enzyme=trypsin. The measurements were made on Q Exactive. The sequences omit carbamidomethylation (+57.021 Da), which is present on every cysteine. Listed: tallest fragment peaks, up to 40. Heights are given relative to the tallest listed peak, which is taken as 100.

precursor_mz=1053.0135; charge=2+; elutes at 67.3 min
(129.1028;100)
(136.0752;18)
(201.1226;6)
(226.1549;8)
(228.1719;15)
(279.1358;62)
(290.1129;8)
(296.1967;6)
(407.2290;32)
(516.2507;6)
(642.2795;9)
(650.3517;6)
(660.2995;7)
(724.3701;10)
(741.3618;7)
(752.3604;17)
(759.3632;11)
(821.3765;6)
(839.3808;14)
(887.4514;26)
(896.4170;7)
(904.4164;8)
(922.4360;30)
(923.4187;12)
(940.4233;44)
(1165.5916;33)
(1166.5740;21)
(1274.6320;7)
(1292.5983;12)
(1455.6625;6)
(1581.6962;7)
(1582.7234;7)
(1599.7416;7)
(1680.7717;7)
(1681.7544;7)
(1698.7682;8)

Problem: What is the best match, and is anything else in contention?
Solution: LSLEGDHSTPPSAYGSVKPY
Conf.: 0.99

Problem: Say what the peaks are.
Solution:
ion	m/z
y2 +PY	279.1358
y3 +K	407.2290
y6 +GSV	650.3517
y11	1165.5916
y17++	896.4170
b2 +LS	201.1226
b7	752.3604
b8 +S	839.3808
b9 +T	940.4233
b13	1292.5983
b14 +Y	1455.6625
b16 +GS	1599.7416
b17 +V	1698.7682
b3-H2O	296.1967
b8-H2O	821.3765
b9-H2O	922.4360
b16-H2O	1581.6962
b17-H2O	1680.7717
internal-KP	226.1549
internal-VK	228.1719
immonium Y	136.0752

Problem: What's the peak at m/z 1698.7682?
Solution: At m/z 1698.7682: b17, corresponding to the first 17 residues (LSLEGDHSTPPSAYGSV), charge 1+.